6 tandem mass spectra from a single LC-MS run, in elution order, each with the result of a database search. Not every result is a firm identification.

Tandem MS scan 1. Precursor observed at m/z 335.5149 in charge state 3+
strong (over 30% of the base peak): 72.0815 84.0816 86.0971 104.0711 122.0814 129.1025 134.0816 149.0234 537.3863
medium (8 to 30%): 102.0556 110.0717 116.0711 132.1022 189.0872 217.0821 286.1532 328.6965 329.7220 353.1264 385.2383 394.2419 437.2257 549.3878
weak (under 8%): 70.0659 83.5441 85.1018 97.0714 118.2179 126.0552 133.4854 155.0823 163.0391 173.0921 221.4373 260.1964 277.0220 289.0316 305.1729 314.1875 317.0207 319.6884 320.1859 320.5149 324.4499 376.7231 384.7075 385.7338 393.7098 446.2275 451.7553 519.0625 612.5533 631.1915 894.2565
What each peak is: none made
First choice: unassigned

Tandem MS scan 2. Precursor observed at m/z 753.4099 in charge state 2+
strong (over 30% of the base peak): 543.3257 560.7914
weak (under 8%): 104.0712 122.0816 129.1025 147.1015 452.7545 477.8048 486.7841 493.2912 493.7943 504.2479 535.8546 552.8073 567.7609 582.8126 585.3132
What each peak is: none made
First choice: unidentified

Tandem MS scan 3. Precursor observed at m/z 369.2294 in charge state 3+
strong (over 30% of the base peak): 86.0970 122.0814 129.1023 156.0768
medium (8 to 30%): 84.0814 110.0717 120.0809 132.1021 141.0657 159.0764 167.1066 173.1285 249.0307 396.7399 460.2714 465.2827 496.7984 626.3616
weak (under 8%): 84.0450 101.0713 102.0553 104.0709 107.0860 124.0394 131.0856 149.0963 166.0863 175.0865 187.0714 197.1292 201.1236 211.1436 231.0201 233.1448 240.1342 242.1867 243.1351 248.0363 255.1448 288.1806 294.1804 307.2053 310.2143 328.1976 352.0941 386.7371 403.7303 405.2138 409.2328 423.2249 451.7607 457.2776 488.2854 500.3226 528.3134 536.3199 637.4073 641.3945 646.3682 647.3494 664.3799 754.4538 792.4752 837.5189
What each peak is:
imm. Q-NH3: 84.0450
imm. K-NH3: 84.0814
imm. L/I: 86.0970
imm. Q: 101.0713
imm. H: 110.0717
y1: 156.0768
a2: 173.1285
b2: 201.1236
int(PL): 211.1436
y4++: 233.1448
int(LK): 242.1867
y2: 255.1448
int(PLV): 310.2143
int(KQA): 328.1976
y7++: 396.7399
int(SLKQ): 457.2776
y4: 465.2827
y9-NH3++: 488.2854
y9++: 496.7984
y5: 536.3199
b6: 641.3945
y6-NH3: 647.3494
y6: 664.3799
y7: 792.4752
First choice: ISLKQAPLVH
Confidence in the match: near certain
Could also be: none

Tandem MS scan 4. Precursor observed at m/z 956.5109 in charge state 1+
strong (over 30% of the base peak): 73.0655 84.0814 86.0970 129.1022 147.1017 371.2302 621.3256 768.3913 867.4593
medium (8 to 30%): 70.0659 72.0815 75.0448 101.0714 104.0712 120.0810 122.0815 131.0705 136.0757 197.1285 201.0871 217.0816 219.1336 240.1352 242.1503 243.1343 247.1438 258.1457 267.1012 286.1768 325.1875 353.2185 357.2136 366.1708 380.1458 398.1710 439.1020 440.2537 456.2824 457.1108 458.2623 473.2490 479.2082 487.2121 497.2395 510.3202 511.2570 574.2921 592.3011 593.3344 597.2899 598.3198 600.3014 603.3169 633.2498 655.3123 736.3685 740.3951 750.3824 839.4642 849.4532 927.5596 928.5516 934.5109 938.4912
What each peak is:
imm. V: 72.0815
imm. K-NH3: 84.0814
imm. L/I: 86.0970
imm. F: 120.0810
imm. Y: 136.0757
b2: 258.1457
b3: 371.2302
int(SYF): 398.1710
b4-H2O: 440.2537
b4: 458.2623
int(SYFV): 497.2395
int(ISYF): 511.2570
a5: 593.3344
b5-H2O: 603.3169
b5: 621.3256
a6: 740.3951
b6-H2O: 750.3824
b6: 768.3913
a7: 839.4642
b7-H2O: 849.4532
b7: 867.4593
First choice: KEISYFVA
Confidence in the match: very likely
Could also be: none

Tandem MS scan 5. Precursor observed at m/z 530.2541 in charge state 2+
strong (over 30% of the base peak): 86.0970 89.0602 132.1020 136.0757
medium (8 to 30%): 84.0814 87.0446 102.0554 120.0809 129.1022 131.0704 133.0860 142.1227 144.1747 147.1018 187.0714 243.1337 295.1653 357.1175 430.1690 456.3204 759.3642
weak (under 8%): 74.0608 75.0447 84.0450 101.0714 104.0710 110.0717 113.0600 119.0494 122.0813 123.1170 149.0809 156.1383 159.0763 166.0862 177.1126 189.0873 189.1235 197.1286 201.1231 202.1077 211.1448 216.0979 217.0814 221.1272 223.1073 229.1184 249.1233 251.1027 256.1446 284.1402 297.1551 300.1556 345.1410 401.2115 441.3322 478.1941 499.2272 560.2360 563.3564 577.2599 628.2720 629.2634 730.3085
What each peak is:
a1: 74.0608
imm. L/I: 86.0970
imm. F: 120.0809
y1: 132.1020
imm. Y: 136.0757
a2: 221.1272
b2: 249.1233
y2: 295.1653
b4: 478.1941
b5-NH3: 560.2360
b5: 577.2599
First choice: TFDNVTSYL
Confidence in the match: likely
Could also be: none

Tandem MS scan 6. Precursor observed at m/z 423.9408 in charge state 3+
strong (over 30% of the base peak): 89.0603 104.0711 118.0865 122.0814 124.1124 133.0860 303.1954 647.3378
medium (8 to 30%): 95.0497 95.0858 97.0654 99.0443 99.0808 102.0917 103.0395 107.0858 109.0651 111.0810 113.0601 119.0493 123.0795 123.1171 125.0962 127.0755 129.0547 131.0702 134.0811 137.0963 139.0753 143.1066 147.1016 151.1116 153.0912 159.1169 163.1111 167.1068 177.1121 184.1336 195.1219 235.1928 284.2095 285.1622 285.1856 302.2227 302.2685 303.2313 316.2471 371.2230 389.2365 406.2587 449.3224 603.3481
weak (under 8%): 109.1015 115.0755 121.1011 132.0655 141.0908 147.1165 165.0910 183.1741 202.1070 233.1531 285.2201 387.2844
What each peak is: none made
First choice: unknown

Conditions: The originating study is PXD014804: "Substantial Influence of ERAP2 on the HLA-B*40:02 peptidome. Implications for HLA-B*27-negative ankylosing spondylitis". Species of origin: Homo sapiens. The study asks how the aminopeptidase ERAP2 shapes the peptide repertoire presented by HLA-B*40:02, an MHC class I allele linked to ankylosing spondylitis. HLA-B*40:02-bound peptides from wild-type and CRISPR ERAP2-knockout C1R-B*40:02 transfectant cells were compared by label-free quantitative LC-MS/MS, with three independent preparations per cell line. Recorded for this sample: strain: HMy2.C1R transfected with HLA-B*40:02; material: B lymphoblastoid cells; extract: HLA class I-bound peptides (W6/32 immunoaffinity, acid elution). Which protease was used? None; the peptides were measured undigested. The measurements used Q Exactive as the mass spectrometer and HCD for fragmentation.